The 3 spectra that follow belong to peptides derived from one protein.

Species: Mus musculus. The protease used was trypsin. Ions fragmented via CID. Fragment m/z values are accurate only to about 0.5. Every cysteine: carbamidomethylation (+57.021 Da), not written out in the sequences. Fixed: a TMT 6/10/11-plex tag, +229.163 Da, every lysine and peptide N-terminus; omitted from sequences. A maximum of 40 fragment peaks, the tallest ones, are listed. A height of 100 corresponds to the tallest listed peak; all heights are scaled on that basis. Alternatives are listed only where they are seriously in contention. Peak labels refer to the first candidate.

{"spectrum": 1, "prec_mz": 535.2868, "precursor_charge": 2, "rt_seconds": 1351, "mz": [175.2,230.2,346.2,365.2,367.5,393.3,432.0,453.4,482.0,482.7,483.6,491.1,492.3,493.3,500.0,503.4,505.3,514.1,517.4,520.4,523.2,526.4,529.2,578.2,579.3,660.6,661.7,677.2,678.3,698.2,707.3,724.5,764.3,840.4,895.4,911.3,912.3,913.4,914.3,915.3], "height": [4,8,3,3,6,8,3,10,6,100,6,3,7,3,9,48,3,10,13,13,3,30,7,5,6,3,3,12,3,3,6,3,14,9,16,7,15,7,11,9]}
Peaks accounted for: y1+ +R (175.2), y4+ +QGM (491.1), y5+ +S (578.2), y6+ +V (677.2), b1+ +Y (393.3), b2+ +V (492.3), b3+ +S (579.3), b4+ +Q (707.3), b5+ +G (764.3), b6+ +M (895.4), y3-NH3+ (346.2), a1+ (365.2), precursor-H2O++ (526.4), b2+ isotope (493.3), y6+ isotope (678.3)
Plausible peptides:
- YVSQGMR (0.99)

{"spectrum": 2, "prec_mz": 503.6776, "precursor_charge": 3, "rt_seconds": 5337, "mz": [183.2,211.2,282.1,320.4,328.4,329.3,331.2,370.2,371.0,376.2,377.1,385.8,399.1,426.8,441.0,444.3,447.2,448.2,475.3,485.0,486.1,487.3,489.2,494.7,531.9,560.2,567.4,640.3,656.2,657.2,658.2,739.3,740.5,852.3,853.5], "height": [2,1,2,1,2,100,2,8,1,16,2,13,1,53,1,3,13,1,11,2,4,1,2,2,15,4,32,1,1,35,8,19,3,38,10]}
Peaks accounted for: y1+ +K (376.2), y2+ +A (447.2), y3+ +I (560.2), y4+ +P (657.2), y4++ (329.3), y5++ +L (385.8), b5+ (739.3), b5++ (370.2), b6+ +L (852.3), b6++ (426.8), b7++ +P (475.3), b8++ +I (531.9), b9++ +A (567.4), y1+ isotope (377.1), y2+ isotope (448.2), y4+ isotope (658.2), b5+ isotope (740.5), b6+ isotope (853.5)
Plausible peptides:
- LSPLVLPIAK (0.99)

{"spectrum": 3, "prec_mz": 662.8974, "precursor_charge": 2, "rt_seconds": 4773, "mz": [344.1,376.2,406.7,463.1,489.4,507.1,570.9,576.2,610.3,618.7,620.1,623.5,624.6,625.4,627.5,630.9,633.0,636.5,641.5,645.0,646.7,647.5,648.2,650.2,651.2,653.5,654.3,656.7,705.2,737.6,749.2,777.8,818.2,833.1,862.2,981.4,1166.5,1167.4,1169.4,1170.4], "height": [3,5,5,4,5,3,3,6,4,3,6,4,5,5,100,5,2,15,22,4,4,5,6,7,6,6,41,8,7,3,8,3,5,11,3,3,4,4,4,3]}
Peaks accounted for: y1+ +K (376.2), y2+ +S (463.1), y3+ +L (576.2), y4+ +E (705.2), y5+ +L (818.2), y6+ +Y (981.4), b1+ +N (344.1), b2+ +Y (507.1), b3+ +L (620.1), b4+ +E (749.2), b5+ +L (862.2)
Plausible peptides:
- NYLELSK (0.98)

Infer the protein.
Unconventional myosin-XVI (Myo16, Q5DU14).